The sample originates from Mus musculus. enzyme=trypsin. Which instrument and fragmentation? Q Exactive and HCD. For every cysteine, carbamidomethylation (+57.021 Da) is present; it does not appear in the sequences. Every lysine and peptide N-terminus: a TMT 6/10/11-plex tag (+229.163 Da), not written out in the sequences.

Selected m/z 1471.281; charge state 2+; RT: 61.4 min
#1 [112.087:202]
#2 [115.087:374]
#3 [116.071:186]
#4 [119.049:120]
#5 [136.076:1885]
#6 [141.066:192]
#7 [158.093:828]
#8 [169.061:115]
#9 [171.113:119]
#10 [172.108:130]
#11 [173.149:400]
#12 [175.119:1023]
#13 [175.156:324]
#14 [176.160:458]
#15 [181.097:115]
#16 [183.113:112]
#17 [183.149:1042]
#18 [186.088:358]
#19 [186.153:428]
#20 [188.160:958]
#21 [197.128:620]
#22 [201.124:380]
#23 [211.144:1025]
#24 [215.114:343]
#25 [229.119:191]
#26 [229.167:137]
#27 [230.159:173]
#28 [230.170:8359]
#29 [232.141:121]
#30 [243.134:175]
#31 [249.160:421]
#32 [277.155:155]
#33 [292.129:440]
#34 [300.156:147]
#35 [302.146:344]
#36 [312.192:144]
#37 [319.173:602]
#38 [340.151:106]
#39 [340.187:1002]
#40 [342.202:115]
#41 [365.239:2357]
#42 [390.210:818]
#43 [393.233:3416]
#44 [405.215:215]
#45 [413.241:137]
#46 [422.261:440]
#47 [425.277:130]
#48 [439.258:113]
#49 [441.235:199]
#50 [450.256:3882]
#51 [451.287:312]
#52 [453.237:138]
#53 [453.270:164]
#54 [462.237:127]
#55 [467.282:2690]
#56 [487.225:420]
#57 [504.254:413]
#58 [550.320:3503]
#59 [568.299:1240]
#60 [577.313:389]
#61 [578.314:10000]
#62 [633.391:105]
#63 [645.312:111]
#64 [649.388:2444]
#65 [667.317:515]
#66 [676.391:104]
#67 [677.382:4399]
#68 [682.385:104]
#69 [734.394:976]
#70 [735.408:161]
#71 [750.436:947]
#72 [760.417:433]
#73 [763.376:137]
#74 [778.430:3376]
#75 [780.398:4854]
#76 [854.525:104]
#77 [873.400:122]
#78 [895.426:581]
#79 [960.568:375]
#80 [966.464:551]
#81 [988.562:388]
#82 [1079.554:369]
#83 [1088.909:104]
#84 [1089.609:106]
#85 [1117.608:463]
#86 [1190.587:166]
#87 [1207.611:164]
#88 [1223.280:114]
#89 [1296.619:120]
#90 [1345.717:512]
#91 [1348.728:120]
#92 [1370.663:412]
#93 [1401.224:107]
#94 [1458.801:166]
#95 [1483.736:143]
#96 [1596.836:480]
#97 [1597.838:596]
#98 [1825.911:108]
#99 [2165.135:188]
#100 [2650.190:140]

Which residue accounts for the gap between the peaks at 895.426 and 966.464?
The observed gap, 71.038, agrees with the residue mass of alanine (A), 71.037.

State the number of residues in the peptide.
The peptide is 24 residues long.

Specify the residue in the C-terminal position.
Arginine, i.e. R.

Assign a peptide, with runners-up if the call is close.
1. YGQVTPLEIDILYQLADLYNASGR [99%]

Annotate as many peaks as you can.
175.119 [y1] | 232.141 [y2] | 319.173 [y3] | 390.210 [y4] | 504.254 [y5] | 667.317 [y6] | 780.398 [y7] | 895.426 [y8] | 966.464 [y9] | 1079.554 [y10] | 1207.611 [y11] | 1370.663 [y12] | 1596.836 [y14] | 393.233 [b1] | 450.256 [b2] | 578.314 [b3] | 677.382 [b4] | 778.430 [b5] | 988.562 [b7] | 1117.608 [b8] | 1345.717 [b10] | 1458.801 [b11] | 158.093 [y1-NH3] | 215.114 [y2-NH3] | 302.146 [y3-NH3] | 487.225 [y5-NH3] | 763.376 [y7-NH3] | 1190.587 [y11-NH3] | 760.417 [b5-H2O] | 365.239 [a1] | 422.261 [a2] | 550.320 [a3] | 649.388 [a4] | 750.436 [a5] | 960.568 [a7] | 1089.609 [a8] | 183.113 [internal VT-H2O] | 183.149 [internal PL-CO] | 186.088 [internal GQ] | 201.124 [internal VT] | 211.144 [internal PL] | 229.119 [internal ID] | 243.134 [internal LE] | 249.160 [internal LY-CO] | 277.155 [internal LY] | 292.129 [internal YQ] | 300.156 [internal LAD] | 312.192 [internal TPL] | 340.187 [internal PLE] | 342.202 [internal IDI] | 405.215 [internal LYQ] | 413.241 [internal LADL] | 441.235 [internal TPLE] | 453.270 [internal PLEI] | 462.237 [internal LYNA] | 568.299 [internal PLEID] | 112.087 [immonium R-NH3] | 136.076 [immonium Y] | 230.170 [tag ion] | 1597.838 [y14 13C]

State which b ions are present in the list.
b1, b2, b3, b4, b5, b7, b8, b10 and b11.

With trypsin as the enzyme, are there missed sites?
Missed sites: 0.